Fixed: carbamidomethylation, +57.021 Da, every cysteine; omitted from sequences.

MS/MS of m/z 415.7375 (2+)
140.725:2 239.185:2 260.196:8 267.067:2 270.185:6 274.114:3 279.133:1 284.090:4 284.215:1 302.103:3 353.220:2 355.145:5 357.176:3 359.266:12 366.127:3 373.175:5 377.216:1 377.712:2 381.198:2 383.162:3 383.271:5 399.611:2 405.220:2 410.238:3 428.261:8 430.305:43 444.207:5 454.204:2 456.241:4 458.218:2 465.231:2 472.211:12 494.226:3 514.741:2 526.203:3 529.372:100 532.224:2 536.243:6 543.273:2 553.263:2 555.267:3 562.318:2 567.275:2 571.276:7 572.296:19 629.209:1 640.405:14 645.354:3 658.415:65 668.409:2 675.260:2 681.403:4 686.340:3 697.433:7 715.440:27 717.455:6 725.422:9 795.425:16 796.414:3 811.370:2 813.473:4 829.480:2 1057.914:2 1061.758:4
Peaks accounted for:
mz,ion
260.196,y2
270.185,internal-VAV
284.090,b3-H2O
302.103,b3
357.176,internal-GEVA
359.266,y3
383.162,b4-H2O
430.305,y4
454.204,b5-H2O
472.211,b5
529.372,y5
553.263,b6-H2O
571.276,b6
640.405,y6-H2O
658.415,y6
697.433,y7-H2O
715.440,y7
Suggested sequence: DGEVAVIK (confident, 99%)
Modified residues: none
Elemental formula: C36H63N9O13
Monoisotopic mass: 829.4545 Da
Mass error: +7.1 ppm
Explained intensity: 65%
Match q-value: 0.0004
Measured neutral mass: 829.460 Da

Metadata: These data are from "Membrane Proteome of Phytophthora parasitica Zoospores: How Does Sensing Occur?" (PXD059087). Taxon: Phytophthora nicotianae. Conditions of this sample: material: zoospore flagella membrane fraction; time: zoospore stage; medium: V8 liquid medium, then 2% water agar for 7 days, zoospores released in water; extract: membrane-enriched (Mem-PER), SDS-PAGE gel band in-gel tryptic digest. Proteolysis was carried out with trypsin. The peptides were measured on timsTOF Pro.